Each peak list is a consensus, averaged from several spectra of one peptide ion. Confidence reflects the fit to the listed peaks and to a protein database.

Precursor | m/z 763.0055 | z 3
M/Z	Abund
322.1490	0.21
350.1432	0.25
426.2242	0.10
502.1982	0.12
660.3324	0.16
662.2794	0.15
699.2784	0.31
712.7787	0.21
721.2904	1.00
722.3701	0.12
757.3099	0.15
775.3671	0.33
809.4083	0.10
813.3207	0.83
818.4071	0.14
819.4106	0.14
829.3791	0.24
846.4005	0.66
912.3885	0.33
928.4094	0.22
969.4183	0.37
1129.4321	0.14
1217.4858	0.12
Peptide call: YWPTNLAPQSGC[Carbamidomethyl]VNSC[Carbamidomethyl]NYR
How sure: 0.90
Modifications: carbamidomethylation on C12 and carbamidomethylation on C16
Residues the ladder does not order: Y1-W2, P3-N5, P8-S10, G11-C12, S15-R19
Interpreted peaks:
322.1490 → a2
350.1432 → b2
426.2242 → PTNL internal
662.2794 → b5
699.2784 → y5
712.7787 → y12-NH3 2+
721.2904 → y12 2+
757.3099 → prec-NH3 3+
775.3671 → b6
813.3207 → y6
818.4071 → a7
819.4106 → a7 isotope
829.3791 → b7-NH3
846.4005 → b7
912.3885 → y7
969.4183 → y17 2+
1129.4321 → y9

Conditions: Organism: Zea mays. Ion dissociation was performed by CID.